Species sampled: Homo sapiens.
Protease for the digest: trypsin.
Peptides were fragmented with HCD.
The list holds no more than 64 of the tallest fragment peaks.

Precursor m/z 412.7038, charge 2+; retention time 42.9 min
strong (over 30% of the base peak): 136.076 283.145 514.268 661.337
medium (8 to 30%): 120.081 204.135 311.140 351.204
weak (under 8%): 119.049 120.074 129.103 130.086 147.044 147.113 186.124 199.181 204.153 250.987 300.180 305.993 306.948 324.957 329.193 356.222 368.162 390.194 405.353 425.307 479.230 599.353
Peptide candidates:
1. YFYFGK, probability 99%
Modifications: none; Error: +3.1 ppm; Matched intensity: 93%; Cleavages seen: 5 of 5; Protein's organism: Homo sapiens; Residues whose order the peaks leave open: none
Peaks accounted for: y1 +K 147.113; y2 +G 204.135; y3 +F 351.204; y4 +Y 514.268; y5 +F 661.337; b2 +YF 311.140; y1-H2O 129.103; y1-NH3 130.086; y2-H2O 186.124; a2 283.145; internal YFG 368.162; Imm-F 120.081; Imm-Y 136.076